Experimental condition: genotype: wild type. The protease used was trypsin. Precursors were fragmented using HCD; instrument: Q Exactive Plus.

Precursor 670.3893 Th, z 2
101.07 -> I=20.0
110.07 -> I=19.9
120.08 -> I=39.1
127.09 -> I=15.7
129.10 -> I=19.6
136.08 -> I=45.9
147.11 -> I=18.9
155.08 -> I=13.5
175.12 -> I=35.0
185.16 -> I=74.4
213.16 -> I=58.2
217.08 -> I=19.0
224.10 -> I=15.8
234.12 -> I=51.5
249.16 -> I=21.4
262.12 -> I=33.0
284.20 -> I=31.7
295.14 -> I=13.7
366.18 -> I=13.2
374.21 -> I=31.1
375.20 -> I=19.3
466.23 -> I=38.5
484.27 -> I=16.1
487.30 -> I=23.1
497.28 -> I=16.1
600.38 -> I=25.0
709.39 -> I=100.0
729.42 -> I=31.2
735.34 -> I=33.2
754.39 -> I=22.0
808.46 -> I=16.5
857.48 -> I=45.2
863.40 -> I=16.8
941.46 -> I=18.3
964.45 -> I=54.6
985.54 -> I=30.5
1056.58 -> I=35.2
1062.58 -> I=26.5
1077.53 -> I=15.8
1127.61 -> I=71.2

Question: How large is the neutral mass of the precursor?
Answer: 1338.764 Da; that is (m/z − 1.00728) times 2.

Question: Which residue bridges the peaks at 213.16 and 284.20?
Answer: Observed 71.04, residue mass 71.04, matched to alanine (A).

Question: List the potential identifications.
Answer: IVAAQQELLAQR
Certainty: 0.99

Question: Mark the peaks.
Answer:
101.07,Imm-Q
175.12,y_1
185.16,a_2
213.16,b_2
284.20,b_3
374.21,y_3
484.27,y_8-H2O++
487.30,y_4
600.38,y_5
729.42,y_6
857.48,y_7
985.54,y_8
1056.58,y_9
1127.61,y_10
Further peaks fit a co-eluting peptide: NFITQGPYENR, 2+, precursor 669.83. Ions: b_2 262.12, b_3 375.20, y_6 735.34, y_7 863.40, y_8 964.45, y_9 1077.53